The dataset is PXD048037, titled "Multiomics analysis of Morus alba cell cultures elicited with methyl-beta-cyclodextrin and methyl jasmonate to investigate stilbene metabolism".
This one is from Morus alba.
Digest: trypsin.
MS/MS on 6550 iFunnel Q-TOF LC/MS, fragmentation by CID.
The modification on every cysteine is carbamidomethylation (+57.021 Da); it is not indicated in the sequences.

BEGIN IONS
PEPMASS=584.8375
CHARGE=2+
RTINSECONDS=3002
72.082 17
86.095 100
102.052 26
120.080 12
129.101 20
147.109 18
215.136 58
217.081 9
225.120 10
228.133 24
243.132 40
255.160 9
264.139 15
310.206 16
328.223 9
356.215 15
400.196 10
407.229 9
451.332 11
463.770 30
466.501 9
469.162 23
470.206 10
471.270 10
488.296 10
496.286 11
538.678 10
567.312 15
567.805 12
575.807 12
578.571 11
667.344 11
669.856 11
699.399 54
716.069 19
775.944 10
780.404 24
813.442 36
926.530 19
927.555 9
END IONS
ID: ELINPNVEIK, probability 0.90
Modifications: none
Formula: C52H89N13O17
Theoretical neutral mass: 1167.6499 Da
Bond coverage: 4 of 9
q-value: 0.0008
Protein match: UDP-glucuronate decarboxylase (L484_001851, W9R277)
Position in protein: 285-294
Order not shown by the fragments: E1-L2, N6-K10
Peaks accounted for:
m/z 72.082: imm. V
m/z 86.095: imm. L/I
m/z 129.101: y1-H2O+
m/z 215.136: a2+
m/z 225.120: b2-H2O+
m/z 228.133: internal IN
m/z 243.132: b2+
m/z 328.223: a3+
m/z 356.215: b3+
m/z 407.229: y7++
m/z 463.770: y8++
m/z 567.312: b5+
m/z 699.399: y6+
m/z 813.442: y7+
m/z 926.530: y8+